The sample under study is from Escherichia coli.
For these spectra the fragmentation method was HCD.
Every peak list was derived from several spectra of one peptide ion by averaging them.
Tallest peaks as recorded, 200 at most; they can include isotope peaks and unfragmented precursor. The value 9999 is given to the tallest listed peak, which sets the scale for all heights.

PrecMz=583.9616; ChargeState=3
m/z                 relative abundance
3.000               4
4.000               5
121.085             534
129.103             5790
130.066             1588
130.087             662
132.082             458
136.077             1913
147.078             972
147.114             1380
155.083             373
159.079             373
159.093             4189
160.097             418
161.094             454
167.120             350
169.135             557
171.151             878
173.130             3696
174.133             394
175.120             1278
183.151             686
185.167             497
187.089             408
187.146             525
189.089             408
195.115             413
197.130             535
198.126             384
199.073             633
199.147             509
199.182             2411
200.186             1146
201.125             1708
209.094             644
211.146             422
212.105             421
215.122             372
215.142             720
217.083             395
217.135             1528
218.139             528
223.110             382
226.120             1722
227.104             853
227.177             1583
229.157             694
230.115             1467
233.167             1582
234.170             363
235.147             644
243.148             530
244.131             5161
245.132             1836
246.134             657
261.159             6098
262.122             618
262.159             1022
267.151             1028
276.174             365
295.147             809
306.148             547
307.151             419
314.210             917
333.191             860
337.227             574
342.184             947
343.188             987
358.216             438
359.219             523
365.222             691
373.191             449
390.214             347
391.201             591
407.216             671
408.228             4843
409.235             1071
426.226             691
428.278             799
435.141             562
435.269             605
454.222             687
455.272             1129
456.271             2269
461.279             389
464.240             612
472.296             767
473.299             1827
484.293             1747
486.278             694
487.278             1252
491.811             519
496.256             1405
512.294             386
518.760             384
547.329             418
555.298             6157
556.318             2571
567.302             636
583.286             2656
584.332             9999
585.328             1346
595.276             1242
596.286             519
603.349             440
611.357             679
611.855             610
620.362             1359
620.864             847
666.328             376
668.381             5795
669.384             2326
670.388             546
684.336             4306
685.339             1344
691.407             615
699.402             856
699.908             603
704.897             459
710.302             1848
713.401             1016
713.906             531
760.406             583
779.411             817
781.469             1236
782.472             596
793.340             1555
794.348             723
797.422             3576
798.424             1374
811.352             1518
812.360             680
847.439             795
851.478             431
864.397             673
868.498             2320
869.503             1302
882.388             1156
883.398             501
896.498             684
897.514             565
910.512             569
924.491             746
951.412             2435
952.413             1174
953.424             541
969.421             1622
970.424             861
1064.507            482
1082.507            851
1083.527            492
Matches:
* KFMGMDTASILFFNK [confident, 99%]
Modified residues: none
Backbone bonds with an ion: 13 of 14
Ion assignments: 129.103 y1-H2O, 130.087 y1-NH3, 147.114 y1, 243.148 y2-H2O, 244.131 y2-NH3, 245.132 y2-NH3 13C, 246.134 y2-NH3 13C2, 261.159 y2, 262.159 y2 13C, 276.174 b2, 314.210 internal-SIL, 390.214 y3-H2O, 391.201 y3-NH3, 407.216 b3, 408.228 y3, 409.235 y3 13C, 435.141 internal-MGMD, 461.279 internal-SILF, 464.240 b4, 555.298 y4, 595.276 b5, 596.286 b5 13C, 668.381 y5, 669.384 y5 13C, 670.388 y5 13C2, 710.302 b6, 781.469 y6, 782.472 y6 13C, 793.340 b7-H2O, 794.348 b7-H2O 13C, 811.352 b7, 812.360 b7 13C, 851.478 y7-NH3, 868.498 y7, 869.503 y7 13C, 882.388 b8, 883.398 b8 13C, 951.412 b9-H2O, 952.413 b9-H2O 13C, 953.424 b9-H2O 13C2, 969.421 b9, 970.424 b9 13C, 1064.507 b10-H2O, 1082.507 b10, 1083.527 b10 13C